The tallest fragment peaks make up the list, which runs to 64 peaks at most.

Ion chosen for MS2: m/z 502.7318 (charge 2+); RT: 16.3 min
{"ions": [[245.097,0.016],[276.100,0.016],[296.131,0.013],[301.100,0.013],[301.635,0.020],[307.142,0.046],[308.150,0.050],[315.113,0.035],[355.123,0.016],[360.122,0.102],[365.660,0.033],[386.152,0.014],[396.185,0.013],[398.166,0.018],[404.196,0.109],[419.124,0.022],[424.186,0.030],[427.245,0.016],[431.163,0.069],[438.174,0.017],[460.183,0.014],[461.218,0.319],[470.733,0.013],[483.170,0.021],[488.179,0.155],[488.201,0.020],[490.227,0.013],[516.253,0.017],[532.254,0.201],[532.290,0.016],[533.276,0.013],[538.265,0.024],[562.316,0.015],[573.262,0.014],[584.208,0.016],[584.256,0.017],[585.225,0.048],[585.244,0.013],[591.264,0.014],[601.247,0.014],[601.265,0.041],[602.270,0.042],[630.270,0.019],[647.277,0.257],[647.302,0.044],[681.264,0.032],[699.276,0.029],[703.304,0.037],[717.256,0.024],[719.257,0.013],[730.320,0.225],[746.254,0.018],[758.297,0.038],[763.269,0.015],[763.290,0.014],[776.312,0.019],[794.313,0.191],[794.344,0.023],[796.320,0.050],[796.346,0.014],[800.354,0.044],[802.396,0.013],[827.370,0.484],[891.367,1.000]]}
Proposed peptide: LPM[Oxidation]DAGPC[Carbamidomethyl]K
Conf.: very strong
Elemental formula: C41H69N11O14S2
Monoisotopic mass: 1003.4467 Da
Explained intensity: 75%
Bonds covered: 7 of 8
Marked peaks: 307.142 = y2 | 404.196 = y3 | 461.218 = y4 | 532.254 = y5 | 647.277 = y6 | 794.313 = y7 | 891.367 = y8 | 601.265 = b6 | 730.320 = y7-CH4SO | 776.312 = y7-H2O | 827.370 = y8-CH4SO | 794.344 = b8-CH4SO | 470.733 = parent-CH4SO^2 | 245.097 = int PM[Oxidation] | 315.113 = int GPC[Carbamidomethyl] | 360.122 = int PM[Oxidation]D | 488.179 = int PM[Oxidation]DAG

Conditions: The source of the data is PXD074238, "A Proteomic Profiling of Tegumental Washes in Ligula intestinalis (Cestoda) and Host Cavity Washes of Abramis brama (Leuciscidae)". Experimental condition: extract: PBS wash with protease inhibitors. For digestion, trypsin was used. Acquired on timsTOF Pro.